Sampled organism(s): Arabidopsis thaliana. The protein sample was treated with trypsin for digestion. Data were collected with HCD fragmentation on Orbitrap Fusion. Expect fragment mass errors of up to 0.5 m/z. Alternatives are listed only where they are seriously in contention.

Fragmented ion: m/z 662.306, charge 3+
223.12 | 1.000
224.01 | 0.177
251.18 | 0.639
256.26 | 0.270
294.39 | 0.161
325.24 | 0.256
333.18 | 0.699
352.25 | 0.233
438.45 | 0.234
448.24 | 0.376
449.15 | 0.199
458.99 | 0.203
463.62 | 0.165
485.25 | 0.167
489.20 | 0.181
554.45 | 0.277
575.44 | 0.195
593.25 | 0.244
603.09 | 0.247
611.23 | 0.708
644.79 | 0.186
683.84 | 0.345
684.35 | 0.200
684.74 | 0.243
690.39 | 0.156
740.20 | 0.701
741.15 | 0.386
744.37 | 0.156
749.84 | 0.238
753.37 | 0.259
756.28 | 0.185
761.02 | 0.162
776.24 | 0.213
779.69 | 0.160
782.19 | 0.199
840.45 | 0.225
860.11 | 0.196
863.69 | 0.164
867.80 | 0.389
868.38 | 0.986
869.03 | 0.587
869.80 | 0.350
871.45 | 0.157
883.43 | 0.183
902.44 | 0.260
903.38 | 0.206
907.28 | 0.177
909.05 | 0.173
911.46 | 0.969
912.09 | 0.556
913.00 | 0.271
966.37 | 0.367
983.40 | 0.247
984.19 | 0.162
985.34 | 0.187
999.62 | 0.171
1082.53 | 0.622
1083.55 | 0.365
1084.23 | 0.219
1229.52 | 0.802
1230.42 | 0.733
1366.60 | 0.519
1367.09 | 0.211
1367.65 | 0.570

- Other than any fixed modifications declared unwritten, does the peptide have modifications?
  Nope.

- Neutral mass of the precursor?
  The value is 1983.896 Da, the product of (m/z − 1.00728) and 3.

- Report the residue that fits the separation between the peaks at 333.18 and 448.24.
  The spacing of 115.06 matches aspartate (D), whose residue mass is 115.03.

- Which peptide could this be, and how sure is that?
  YSGPTIHFVNEEYDTGR, 0.99

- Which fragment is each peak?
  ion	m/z
y3	333.18
y4	448.24
y5	611.23
y8	983.40
y9	1082.53
y10	1229.52
y11	1366.60
y11^2	683.84
y15^2	867.80
y16^2	911.46
b2	251.18
b7	756.28
y5-H2O	593.25
y16-H2O^2	902.44
a2	223.12
y6 or y12^2	740.20
y9 isotope	1083.55
y10 isotope	1230.42

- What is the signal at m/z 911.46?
  m/z 911.46 corresponds to y16^2, i.e. the last 16 residues (SGPTIHFVNEEYDTGR), charge 2+.

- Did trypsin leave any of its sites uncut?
  No.

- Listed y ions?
  y3, y4, y5, y8, y9, y10, y11, y15 and y16.

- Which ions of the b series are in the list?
  b2 and b7.